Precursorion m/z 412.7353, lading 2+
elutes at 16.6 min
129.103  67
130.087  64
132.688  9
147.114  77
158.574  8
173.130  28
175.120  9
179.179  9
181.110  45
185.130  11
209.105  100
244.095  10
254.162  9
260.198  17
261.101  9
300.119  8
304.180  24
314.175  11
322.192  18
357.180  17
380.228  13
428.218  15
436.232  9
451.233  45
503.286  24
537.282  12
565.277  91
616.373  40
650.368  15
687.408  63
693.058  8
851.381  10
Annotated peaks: b2 (209.11), b5 (565.28), y1 (147.11), y1-H2O (129.10), y1-NH3 (130.09), y6 (687.41), b4 (451.23), a2 (181.11), y5 (616.37), y4 (503.29), b3-H2O (304.18), b3 (322.19), y2 (260.20), IEN internal (357.18), AIEN internal (428.22), a5 (537.28), AI internal (185.13), AIE internal (314.18), EN internal (244.10)
ID: HAIENIK, 0.99
Elemental formula: C36H61N11O11
Calculated mass: 823.4552 Da
Precursor mass error: +1.0 ppm
Backbone bonds with an ion: 6 of 6
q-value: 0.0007
Protein match: RNA helicase (LOC113501367, A0A7E5WDN9)
Protein positions: 23-29
Neutral mass: 823.456 Da

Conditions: Sample source (organism): Trichoplusia ni. Experimental condition: strain: High Five cells; material: purified recombinant human UBR4/KCMF1/CALM1 complex with copurified insect proteins; extract: HisTrap affinity and size-exclusion purification. Digest: trypsin. Mass spectrometer: Orbitrap Exploris 480. Fragmentation method: HCD.